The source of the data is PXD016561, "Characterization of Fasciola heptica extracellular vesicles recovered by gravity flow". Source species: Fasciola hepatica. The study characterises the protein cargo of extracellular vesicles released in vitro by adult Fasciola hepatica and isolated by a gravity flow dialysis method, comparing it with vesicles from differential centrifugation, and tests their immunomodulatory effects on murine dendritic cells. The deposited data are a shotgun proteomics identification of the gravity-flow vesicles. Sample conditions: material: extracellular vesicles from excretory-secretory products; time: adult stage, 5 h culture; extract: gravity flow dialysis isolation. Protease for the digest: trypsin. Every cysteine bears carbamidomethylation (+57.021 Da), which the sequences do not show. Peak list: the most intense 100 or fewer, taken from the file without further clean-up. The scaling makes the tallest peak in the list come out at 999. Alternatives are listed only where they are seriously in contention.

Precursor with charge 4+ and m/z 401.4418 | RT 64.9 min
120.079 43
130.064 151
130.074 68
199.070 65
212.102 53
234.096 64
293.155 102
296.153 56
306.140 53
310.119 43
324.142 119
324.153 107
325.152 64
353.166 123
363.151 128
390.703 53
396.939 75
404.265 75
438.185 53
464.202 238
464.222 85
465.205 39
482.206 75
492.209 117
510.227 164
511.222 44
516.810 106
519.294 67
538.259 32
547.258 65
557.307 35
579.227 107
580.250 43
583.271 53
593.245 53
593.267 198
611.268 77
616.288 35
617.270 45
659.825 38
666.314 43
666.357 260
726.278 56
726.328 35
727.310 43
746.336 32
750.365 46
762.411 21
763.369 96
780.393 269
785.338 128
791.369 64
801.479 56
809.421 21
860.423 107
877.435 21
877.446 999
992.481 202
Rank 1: HWWTDPNFDRTK
Confidence: 0.99
Mods: none | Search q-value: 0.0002 | Neutral mass: 1601.738 Da
Fragment matches: 404.265 y3, 519.294 y4, 666.357 y5, 780.393 y6, 390.703 y6²⁺, 877.446 y7, 293.155 y7³⁺, 992.481 y8, 547.258 y9²⁺, 324.142 b2, 510.227 b3, 611.268 b4, 306.140 b4²⁺, 763.369 y6-NH3, 860.423 y7-NH3, 538.259 y9-H2O²⁺, 492.209 b3-H2O, 593.267 b4-H2O, 296.153 a2, 396.939 p-H2O⁴⁺, 212.102 int(PN), 120.079 immonium F